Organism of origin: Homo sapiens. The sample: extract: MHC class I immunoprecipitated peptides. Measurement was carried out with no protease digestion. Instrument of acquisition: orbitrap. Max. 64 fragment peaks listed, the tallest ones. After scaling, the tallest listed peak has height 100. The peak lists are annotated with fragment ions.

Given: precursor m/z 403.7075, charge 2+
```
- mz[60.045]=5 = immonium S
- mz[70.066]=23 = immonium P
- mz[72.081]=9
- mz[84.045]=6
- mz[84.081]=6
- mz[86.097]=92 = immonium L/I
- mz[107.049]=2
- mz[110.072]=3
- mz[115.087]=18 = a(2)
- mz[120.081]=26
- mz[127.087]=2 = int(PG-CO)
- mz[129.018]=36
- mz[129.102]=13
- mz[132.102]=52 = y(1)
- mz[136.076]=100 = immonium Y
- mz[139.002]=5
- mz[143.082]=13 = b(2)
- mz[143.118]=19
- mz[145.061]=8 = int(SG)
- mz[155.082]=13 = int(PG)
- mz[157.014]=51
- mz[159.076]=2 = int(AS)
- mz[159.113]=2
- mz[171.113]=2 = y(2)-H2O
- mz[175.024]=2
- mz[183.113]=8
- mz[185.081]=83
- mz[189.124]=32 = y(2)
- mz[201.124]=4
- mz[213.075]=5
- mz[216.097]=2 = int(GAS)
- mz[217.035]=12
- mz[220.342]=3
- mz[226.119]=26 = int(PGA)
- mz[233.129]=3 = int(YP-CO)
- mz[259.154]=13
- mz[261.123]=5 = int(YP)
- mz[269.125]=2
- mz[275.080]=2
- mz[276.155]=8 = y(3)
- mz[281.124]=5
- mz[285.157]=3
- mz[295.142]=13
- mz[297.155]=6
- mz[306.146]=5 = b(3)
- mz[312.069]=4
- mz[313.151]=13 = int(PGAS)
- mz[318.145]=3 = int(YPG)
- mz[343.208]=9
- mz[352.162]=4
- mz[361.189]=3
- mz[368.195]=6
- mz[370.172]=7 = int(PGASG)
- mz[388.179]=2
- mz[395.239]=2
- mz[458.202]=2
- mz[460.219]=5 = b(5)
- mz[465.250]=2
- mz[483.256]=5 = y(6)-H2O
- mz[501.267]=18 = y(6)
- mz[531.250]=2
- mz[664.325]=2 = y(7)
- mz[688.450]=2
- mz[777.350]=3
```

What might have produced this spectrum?
  AAYPGASGL (prob. 99%)